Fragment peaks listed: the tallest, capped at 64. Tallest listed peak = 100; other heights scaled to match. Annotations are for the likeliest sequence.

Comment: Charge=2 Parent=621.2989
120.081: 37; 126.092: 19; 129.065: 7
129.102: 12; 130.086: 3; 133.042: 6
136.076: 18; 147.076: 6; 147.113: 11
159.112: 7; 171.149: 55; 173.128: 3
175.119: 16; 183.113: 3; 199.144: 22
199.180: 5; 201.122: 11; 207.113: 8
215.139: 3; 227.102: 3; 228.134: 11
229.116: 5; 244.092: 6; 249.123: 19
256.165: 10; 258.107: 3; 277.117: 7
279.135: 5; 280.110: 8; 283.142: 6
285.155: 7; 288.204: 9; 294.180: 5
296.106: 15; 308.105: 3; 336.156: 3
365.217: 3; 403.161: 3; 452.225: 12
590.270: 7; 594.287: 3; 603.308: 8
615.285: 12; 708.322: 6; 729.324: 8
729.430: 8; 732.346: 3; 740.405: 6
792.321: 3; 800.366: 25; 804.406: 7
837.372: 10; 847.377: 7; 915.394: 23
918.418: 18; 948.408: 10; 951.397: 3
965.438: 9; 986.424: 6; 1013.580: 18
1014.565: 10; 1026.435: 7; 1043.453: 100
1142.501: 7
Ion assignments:
y1 +R 175.12
y3 +YN 452.23
y4 +Y 615.29
y5 +N 729.32
y6 +A 800.37
y7 +D 915.39
y8 +A 986.42
y9 +G 1043.45
b2 +VV 199.14
b3 +G 256.17
y9-17 1026.44
a2 171.15
internal-GA 129.07
internal-VGA 228.13
internal-GAD 244.09
internal-ADA 258.11
Imm-Y 136.08
Possible sequences:
1. VVGADANYYNR [99%]
Modified residues: none
Chemical formula: C54H80N16O18
Theoretical neutral mass: 1240.5836 Da
Error: -0.3 ppm
Intensity explained: 47%
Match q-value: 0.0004
Observed mass: 1240.583 Da
Cleavage: one end was not made by the enzyme
Order not fixed by the main ion series: Y9-N10

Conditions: The proteins had been digested by trypsin. Ion dissociation was performed by HCD.